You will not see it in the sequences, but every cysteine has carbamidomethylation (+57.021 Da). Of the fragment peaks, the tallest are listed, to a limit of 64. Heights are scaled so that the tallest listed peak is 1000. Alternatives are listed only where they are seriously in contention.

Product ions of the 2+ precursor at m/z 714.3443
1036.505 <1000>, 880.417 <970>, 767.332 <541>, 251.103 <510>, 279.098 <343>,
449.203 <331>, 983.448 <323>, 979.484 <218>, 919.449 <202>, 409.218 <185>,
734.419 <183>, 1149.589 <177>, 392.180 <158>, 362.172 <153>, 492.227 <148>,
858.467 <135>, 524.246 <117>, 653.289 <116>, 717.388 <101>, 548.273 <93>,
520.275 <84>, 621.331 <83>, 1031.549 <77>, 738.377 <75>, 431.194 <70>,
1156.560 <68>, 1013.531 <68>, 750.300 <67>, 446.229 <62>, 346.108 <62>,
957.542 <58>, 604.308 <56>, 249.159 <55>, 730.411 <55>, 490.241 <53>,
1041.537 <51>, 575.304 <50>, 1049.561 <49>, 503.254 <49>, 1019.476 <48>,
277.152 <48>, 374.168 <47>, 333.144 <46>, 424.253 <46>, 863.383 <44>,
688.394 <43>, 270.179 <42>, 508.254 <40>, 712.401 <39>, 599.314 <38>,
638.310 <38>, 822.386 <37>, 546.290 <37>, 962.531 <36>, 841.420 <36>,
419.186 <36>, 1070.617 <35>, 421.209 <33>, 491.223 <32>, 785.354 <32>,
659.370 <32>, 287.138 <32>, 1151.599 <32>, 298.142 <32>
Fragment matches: 409.218 y3 +SFR, 524.246 y4 +D, 653.289 y5 +E, 767.332 y6 +N, 880.417 y7 +L, 979.484 y8 +V, 490.241 y8²⁺, 1036.505 y9 +G, 1149.589 y10 +L, 575.304 y10²⁺, 279.098 b2 +DY, 392.180 b3 +L, 449.203 b4 +G, 548.273 b5 +V, 1019.476 b9, 750.300 y6-NH3, 863.383 y7-NH3, 374.168 b3-H2O, 431.194 b4-H2O, 251.103 a2, 421.209 a4, 520.275 a5, 249.159 internal-YL-CO, 270.179 internal-LGV, 277.152 internal-YL
Shortlist:
1) DYLGVLNEDSFR (0.99)
Calculated mass: 1426.6729 Da
Precursor error: +0.8 ppm
Intensity explained: 66%
Bond coverage: 8 of 11
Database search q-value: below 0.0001
Taxon: Arabidopsis thaliana
Residues whose order the peaks leave open: D1-Y2, S10-R12

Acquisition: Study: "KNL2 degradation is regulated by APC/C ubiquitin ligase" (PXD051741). Organism(s): Arabidopsis thaliana. Recorded for this sample: extract: IgG bead affinity purification, in-gel tryptic digest. The digestion used trypsin. Instrument for these spectra: maXis.